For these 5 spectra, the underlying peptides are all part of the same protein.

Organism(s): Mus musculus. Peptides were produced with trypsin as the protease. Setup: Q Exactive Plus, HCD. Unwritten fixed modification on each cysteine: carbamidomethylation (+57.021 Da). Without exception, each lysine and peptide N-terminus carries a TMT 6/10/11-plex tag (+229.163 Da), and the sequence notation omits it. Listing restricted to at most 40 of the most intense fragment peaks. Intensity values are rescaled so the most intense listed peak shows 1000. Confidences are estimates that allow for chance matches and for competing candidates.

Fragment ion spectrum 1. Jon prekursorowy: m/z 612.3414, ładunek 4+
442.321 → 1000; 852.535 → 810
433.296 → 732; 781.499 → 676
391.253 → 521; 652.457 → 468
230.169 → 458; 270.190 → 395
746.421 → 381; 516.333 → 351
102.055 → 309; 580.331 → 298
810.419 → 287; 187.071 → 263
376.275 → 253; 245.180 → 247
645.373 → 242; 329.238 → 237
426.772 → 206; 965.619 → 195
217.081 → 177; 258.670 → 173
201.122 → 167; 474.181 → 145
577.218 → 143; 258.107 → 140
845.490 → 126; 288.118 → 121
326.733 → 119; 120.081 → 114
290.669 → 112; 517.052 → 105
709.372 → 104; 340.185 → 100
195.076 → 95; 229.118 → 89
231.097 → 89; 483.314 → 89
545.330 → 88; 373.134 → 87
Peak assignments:
m/z 376.28: y1+ +K
m/z 433.30: y2+ +G
m/z 580.33: y3+ +M[Oxidation]
m/z 290.67: y3++
m/z 709.37: y4+ +E
m/z 810.42: y5+ +T
m/z 329.24: b1+ +V
m/z 442.32: b2+ +L
m/z 652.46: b4+ +PL
m/z 781.50: b5+ +E
m/z 852.54: b6+ +A
m/z 965.62: b7+ +L
m/z 516.33: y3-CH4SO+
m/z 258.67: y3-CH4SO++
m/z 645.37: y4-CH4SO+
m/z 746.42: y5-CH4SO+
m/z 845.49: y6-CH4SO+
m/z 187.07: int. DA
m/z 201.12: int. VT
m/z 217.08: int. TD
m/z 229.12: int. EV
m/z 231.10: int. TE
m/z 258.11: int. AGE
m/z 288.12: int. TDA
m/z 340.19: int. PLE
m/z 373.13: int. DAGE
m/z 102.06: Imm-E
m/z 230.17: cleaved tag
Potential peptides:
1) VLPLEALVTDAGEVTEM[Oxidation]GK (prob. 0.99)

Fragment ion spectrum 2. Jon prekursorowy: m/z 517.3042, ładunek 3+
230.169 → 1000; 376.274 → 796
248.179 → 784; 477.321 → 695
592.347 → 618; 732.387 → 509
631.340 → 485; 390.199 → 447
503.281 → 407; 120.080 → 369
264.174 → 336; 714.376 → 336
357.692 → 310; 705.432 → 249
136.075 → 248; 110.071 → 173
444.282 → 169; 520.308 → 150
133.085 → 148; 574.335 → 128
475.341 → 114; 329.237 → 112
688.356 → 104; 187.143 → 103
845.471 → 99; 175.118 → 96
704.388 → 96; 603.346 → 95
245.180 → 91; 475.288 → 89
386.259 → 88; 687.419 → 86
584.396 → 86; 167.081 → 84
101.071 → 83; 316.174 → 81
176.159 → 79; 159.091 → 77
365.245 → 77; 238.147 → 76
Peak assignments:
m/z 376.27: y1+ +K
m/z 477.32: y2+ +T
m/z 592.35: y3+ +D
m/z 705.43: y4+ +L
m/z 390.20: b1+ +C
m/z 503.28: b2+ +L
m/z 631.34: b3+ +Q
m/z 732.39: b4+ +T
m/z 845.47: b5+ +L
m/z 574.34: y3-H2O+
m/z 687.42: y4-H2O+
m/z 714.38: b4-H2O+
m/z 475.29: a2+
m/z 603.35: a3+
m/z 704.39: a4+
m/z 101.07: Imm-Q
m/z 230.17: cleaved tag
Potential peptides:
1) CLQTLLDTK (prob. 0.99)

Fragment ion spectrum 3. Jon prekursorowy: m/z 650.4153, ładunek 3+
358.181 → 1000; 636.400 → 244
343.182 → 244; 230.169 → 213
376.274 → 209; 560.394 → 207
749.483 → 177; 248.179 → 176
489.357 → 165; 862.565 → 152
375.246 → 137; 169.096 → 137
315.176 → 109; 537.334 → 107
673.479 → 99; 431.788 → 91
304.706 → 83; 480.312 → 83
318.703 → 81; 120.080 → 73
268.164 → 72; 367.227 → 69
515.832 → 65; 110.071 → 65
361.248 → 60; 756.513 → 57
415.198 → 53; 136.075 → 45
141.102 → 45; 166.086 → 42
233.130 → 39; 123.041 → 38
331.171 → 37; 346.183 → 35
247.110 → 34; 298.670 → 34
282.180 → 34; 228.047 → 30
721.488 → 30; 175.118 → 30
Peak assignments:
m/z 376.27: y1+ +K
m/z 489.36: y2+ +L
m/z 560.39: y3+ +A
m/z 673.48: y4+ +L
m/z 367.23: b1+ +H
m/z 480.31: b2+ +L
m/z 537.33: b3+ +G
m/z 636.40: b4+ +V
m/z 318.70: b4++
m/z 749.48: b5+ +I
m/z 375.25: b5++
m/z 862.57: b6+ +L
m/z 431.79: b6++
m/z 515.83: b8++ +PA
m/z 756.51: y5-CH4SO+
m/z 721.49: a5+
m/z 141.10: int. PA-CO
m/z 169.10: int. PA
m/z 247.11: int. VM[Oxidation]
m/z 268.16: int. PAV
m/z 282.18: int. LPA
m/z 415.20: int. PAVM[Oxidation]
m/z 110.07: Imm-H
m/z 230.17: cleaved tag
Potential peptides:
1) HLGVILPAVM[Oxidation]LALK (prob. 0.99)

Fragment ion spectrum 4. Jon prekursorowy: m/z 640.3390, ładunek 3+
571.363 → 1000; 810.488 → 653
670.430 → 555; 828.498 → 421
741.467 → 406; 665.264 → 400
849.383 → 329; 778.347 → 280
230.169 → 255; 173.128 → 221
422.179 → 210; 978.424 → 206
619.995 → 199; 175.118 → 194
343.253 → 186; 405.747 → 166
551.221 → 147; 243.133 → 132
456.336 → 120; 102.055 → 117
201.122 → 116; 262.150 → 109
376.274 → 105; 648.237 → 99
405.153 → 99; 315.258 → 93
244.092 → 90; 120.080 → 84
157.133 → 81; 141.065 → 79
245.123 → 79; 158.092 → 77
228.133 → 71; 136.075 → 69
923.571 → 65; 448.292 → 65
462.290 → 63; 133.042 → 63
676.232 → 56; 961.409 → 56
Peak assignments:
m/z 175.12: y1+ +R
m/z 262.15: y2+ +S
m/z 422.18: y3+ +C
m/z 551.22: y4+ +E
m/z 665.26: y5+ +N
m/z 778.35: y6+ +L
m/z 849.38: y7+ +A
m/z 978.42: y8+ +E
m/z 343.25: b1+ +I
m/z 456.34: b2+ +L
m/z 571.36: b3+ +D
m/z 670.43: b4+ +V
m/z 741.47: b5+ +A
m/z 828.50: b6+ +S
m/z 158.09: y1-NH3+
m/z 245.12: y2-NH3+
m/z 405.15: y3-NH3+
m/z 648.24: y5-NH3+
m/z 961.41: y8-NH3+
m/z 810.49: b6-H2O+
m/z 923.57: b7-H2O+
m/z 315.26: a1+
m/z 173.13: int. SL-CO
m/z 201.12: int. SL
m/z 228.13: int. LN
m/z 243.13: int. LE
m/z 244.09: int. NE
m/z 102.06: Imm-E
m/z 133.04: Imm-C(cam)
m/z 230.17: cleaved tag
Potential peptides:
1) ILDVASLEALNECSR (prob. 0.99)

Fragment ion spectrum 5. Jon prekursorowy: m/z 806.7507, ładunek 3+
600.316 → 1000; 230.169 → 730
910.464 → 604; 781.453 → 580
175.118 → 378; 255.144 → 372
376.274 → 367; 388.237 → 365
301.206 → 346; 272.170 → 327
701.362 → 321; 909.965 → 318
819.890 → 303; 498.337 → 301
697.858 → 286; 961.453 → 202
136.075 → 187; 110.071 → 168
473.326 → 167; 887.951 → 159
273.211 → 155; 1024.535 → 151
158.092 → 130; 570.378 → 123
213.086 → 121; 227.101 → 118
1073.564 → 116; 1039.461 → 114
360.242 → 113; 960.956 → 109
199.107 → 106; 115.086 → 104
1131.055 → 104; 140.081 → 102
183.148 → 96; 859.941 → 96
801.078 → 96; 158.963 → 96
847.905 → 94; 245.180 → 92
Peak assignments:
m/z 175.12: y1+ +R
m/z 272.17: y2+ +P
m/z 498.34: y4+ +LL
m/z 781.45: y7+ +GPE
m/z 1024.54: y9+ +EN
m/z 909.97: y16++
m/z 301.21: b1+ +A
m/z 388.24: b2+ +S
m/z 600.32: b4+ +PD
m/z 701.36: b5+ +T
m/z 697.86: b11++
m/z 847.91: b14++ +ENG
m/z 960.96: b16++ +PE
m/z 158.09: y1-NH3+
m/z 255.14: y2-NH3+
m/z 273.21: a1+
m/z 360.24: a2+
m/z 801.08: parent-NH3+++
m/z 199.11: int. TP
m/z 213.09: int. PD
m/z 227.10: int. PE
m/z 230.17: cleaved tag
m/z 910.46: y16++ M+1
m/z 961.45: b16++ M+1
Potential peptides:
1) ASPDTPPERVDENGPELLPR (prob. 0.99)

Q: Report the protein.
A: Stalled ribosome sensor GCN1 (Gcn1, E9PVA8).